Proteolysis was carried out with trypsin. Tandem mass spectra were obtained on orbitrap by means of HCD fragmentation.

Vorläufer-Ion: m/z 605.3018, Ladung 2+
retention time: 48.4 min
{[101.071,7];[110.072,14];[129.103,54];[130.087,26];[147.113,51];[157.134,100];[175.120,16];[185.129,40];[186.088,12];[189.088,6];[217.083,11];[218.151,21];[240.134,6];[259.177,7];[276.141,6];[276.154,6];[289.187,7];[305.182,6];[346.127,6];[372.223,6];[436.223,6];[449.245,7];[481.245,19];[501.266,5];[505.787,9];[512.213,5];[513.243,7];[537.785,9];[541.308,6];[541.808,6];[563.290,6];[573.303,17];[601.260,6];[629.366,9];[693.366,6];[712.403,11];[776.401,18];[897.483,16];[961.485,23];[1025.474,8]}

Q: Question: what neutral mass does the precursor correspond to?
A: The value is 1208.589 Da, the product of (m/z − 1.00728) and 2.

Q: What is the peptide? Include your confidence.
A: ALGQM(+15.99)KEM(+15.99)AAK
Assignment confidence: 0.99
Next best: none in contention

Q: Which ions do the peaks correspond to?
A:
101.071 immonium Q
129.103 y1-H2O
130.087 y1-NH3
147.113 y1
157.134 a2
185.129 b2
186.088 int(GQ)
218.151 y2
276.141 int(M(+15.99)K)
289.187 y3
372.223 y4-CH4SO
436.223 y4
481.245 y9-CH4SO²⁺
501.266 y5-CH4SO
513.243 y9²⁺
573.303 p-CH4SO²⁺
629.366 y6-CH4SO
693.366 y6
776.401 y7-CH4SO
961.485 y9-CH4SO
1025.474 y9

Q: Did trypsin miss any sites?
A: 1 in total, after K6.

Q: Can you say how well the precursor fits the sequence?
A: Since the calculated m/z is 605.3019, the error works out to -0.2 ppm.